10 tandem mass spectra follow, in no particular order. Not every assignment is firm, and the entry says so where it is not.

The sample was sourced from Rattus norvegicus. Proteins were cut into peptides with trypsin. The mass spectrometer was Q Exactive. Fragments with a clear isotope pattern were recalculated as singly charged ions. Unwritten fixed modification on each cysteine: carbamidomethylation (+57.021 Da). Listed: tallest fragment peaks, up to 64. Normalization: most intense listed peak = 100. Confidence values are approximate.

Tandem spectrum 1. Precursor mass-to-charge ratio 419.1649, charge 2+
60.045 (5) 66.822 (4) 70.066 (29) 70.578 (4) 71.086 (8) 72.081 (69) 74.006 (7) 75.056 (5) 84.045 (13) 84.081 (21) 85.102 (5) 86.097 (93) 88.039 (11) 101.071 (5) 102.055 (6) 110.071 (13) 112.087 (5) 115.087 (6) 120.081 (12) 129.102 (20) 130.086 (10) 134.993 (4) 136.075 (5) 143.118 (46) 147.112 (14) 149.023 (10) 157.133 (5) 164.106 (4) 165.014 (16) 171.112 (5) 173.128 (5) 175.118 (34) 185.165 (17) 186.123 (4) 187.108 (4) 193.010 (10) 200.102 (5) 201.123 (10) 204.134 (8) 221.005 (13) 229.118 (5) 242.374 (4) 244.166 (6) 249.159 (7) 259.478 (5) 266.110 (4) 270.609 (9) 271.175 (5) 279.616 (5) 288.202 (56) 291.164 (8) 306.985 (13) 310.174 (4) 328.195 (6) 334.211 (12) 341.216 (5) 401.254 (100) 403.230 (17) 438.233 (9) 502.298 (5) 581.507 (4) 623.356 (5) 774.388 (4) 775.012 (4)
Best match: unassigned

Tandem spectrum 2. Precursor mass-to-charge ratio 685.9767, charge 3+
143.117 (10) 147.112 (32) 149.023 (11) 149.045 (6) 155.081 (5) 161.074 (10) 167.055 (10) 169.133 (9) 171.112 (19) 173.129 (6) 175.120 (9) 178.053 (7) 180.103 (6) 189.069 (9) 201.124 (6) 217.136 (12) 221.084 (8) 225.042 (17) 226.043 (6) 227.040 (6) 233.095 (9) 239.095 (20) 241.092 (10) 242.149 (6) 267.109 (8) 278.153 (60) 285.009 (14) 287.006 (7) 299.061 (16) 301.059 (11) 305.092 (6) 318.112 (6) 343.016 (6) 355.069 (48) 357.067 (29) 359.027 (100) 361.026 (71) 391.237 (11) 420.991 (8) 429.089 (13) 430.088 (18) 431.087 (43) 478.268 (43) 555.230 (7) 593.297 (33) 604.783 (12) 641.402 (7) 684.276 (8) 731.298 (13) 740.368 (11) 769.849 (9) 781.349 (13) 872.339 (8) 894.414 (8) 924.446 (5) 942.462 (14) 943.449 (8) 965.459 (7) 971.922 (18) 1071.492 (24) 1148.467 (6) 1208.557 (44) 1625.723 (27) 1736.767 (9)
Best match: unidentified

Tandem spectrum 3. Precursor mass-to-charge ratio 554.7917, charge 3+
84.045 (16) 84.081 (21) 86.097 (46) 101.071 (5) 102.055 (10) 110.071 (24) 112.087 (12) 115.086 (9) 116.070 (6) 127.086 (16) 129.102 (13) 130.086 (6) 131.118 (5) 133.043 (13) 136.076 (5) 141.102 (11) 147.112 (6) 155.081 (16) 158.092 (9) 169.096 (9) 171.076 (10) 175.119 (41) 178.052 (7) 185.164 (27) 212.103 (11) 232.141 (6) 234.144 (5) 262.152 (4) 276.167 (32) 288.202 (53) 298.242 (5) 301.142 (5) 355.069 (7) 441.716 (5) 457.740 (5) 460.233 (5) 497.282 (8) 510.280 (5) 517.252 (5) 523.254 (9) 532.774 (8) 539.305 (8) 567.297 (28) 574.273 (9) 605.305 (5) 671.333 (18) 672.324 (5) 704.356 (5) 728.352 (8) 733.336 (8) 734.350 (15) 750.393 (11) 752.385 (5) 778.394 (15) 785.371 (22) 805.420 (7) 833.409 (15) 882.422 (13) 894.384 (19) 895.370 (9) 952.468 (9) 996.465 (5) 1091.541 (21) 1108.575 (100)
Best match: none found

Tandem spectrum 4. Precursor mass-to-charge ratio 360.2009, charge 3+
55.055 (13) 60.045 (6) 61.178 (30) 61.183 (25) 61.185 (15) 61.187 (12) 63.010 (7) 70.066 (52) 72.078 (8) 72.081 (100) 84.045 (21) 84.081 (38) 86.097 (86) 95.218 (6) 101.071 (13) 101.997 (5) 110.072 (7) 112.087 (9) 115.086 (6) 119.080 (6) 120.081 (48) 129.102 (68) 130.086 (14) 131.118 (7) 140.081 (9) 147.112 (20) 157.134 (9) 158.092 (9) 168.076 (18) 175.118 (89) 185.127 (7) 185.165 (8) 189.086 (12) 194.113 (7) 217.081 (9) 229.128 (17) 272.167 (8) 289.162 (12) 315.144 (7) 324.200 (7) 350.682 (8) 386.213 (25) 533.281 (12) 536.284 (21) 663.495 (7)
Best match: unassigned

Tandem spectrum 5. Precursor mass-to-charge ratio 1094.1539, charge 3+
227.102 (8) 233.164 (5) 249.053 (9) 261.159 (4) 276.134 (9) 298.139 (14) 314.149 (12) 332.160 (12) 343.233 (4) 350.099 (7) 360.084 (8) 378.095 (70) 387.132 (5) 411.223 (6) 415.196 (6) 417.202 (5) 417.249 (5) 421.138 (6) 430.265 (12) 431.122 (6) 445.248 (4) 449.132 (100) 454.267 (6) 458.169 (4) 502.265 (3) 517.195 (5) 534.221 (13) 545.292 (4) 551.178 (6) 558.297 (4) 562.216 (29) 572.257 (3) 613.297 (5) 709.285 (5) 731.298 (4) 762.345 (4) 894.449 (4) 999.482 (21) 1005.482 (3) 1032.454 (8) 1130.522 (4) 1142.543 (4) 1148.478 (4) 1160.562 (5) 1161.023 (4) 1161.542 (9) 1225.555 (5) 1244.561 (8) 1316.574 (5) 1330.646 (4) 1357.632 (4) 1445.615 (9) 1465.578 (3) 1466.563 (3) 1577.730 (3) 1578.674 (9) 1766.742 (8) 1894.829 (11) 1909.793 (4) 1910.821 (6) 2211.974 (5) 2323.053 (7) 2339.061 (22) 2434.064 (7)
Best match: unidentified

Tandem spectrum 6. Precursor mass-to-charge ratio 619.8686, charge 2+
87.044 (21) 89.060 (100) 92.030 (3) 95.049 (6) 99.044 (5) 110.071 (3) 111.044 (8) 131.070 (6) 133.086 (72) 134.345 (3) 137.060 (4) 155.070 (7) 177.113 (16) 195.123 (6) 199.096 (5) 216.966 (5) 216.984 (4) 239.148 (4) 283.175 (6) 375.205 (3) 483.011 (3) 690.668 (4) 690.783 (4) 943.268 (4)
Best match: unassigned

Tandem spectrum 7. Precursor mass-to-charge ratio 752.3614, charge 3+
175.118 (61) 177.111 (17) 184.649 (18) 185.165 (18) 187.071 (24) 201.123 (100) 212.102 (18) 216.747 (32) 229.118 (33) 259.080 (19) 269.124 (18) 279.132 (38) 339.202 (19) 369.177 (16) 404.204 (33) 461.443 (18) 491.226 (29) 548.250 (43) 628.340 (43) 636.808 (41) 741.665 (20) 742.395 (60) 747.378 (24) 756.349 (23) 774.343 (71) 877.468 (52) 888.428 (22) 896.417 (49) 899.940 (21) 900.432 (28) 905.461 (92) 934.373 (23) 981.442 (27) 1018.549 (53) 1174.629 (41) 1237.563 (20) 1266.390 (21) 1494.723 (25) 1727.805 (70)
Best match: RVICVNYLVGFCPEGPSCK - 90%
Cleavages seen: 8 of 18 | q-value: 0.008 | Order taken from the database: R1-N6, V9-G10, P13-E14, P16-K19
Fragment ions: [(905.461, "b7"), (774.343, "y7"), (742.395, "b6"), (1018.549, "b8"), (877.468, "a7"), (548.250, "y5"), (1174.629, "b10"), (491.226, "y4"), (934.373, "y8"), (888.428, "b7-NH3")]

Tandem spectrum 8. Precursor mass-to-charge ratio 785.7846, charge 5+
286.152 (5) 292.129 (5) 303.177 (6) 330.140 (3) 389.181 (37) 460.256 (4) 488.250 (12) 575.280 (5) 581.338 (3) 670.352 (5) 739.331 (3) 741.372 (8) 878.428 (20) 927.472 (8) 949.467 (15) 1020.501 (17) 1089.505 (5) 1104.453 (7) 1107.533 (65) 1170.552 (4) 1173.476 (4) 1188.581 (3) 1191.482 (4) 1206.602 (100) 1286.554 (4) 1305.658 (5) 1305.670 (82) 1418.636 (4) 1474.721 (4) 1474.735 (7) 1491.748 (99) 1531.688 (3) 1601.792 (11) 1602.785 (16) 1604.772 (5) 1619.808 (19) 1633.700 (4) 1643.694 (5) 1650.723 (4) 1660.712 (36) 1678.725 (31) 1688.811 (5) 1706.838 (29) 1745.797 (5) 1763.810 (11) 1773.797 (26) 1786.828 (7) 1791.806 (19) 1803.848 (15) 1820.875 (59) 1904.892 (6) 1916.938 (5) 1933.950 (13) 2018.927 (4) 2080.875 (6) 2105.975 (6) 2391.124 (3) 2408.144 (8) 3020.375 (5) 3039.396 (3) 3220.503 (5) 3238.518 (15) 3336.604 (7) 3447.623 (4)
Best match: not identified

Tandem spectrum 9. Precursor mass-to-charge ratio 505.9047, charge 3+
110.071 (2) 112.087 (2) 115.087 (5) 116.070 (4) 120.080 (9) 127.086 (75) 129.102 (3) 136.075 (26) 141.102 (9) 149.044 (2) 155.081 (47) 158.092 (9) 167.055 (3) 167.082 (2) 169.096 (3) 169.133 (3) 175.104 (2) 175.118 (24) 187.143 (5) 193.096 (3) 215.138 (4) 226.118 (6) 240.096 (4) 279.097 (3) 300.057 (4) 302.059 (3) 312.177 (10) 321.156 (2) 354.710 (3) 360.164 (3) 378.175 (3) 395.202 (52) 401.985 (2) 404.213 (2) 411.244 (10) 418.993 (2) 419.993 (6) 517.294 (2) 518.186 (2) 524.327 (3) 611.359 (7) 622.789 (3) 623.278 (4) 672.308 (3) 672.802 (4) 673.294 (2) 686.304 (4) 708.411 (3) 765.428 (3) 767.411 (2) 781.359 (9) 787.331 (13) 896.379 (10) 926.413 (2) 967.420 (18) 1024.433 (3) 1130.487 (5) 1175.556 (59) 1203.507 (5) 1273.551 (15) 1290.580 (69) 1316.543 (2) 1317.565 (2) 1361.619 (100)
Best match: none found

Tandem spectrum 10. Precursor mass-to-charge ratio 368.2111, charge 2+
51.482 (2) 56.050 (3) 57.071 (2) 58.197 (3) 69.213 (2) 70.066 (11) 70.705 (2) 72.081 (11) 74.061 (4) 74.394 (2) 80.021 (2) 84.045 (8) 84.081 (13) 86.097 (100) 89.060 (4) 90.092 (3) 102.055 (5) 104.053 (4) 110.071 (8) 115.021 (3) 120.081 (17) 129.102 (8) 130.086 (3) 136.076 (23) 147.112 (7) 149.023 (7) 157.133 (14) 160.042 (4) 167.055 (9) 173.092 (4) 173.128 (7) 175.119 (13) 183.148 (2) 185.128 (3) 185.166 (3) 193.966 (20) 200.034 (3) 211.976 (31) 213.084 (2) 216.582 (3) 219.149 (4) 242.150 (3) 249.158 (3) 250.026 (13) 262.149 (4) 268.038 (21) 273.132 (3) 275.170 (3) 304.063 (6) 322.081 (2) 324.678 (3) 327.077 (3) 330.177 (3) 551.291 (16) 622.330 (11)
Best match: unassigned